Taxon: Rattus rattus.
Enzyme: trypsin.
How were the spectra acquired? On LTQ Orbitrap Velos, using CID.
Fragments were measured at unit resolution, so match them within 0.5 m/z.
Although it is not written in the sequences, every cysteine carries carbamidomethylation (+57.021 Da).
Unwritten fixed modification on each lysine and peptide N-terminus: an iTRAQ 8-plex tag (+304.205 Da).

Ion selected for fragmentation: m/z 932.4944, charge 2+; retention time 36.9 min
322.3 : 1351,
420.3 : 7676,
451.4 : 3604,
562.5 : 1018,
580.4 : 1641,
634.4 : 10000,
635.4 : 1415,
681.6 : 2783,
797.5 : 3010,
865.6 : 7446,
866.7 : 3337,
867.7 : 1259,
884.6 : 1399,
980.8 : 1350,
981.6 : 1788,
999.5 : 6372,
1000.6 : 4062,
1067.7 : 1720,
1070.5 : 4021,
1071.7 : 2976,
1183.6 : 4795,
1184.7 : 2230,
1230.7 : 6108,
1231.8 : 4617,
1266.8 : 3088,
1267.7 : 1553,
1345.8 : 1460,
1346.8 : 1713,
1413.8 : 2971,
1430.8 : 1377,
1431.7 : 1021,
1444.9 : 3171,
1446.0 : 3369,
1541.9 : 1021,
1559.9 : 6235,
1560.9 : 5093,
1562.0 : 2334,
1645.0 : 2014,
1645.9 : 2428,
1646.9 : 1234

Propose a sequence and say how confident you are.
DVDYSDALTEK
Reliability: 0.99

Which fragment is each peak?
{"634.4": "b3", "420.3": "b1", "865.6": "y5", "999.5": "b6", "1230.7": "y8", "1183.6": "b8", "1231.8": "y8 isotope", "1000.6": "b6 isotope", "1070.5": "b7", "451.4": "y1", "1446.0": "y10 isotope", "866.7": "y5 isotope", "1444.9": "y10", "797.5": "b4", "1071.7": "b7 isotope", "1413.8": "b10", "681.6": "y3", "1184.7": "b8 isotope", "981.6": "b6-H2O", "1067.7": "y7", "580.4": "y2", "1345.8": "y9", "635.4": "b3 isotope", "884.6": "b5", "980.8": "y6", "562.5": "y2-H2O"}

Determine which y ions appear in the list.
y1, y2, y3, y5, y6, y7, y8, y9 and y10.

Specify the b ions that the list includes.
b1, b3, b4, b5, b6, b7, b8 and b10.

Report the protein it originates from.
SWI/SNF-related matrix-associated actin-dependent regulator of chromatin a2 (Smarca2, Q6DUH4, Rattus norvegicus), residues 1320 to 1330; the same sequence is also encoded elsewhere (other genes: 1).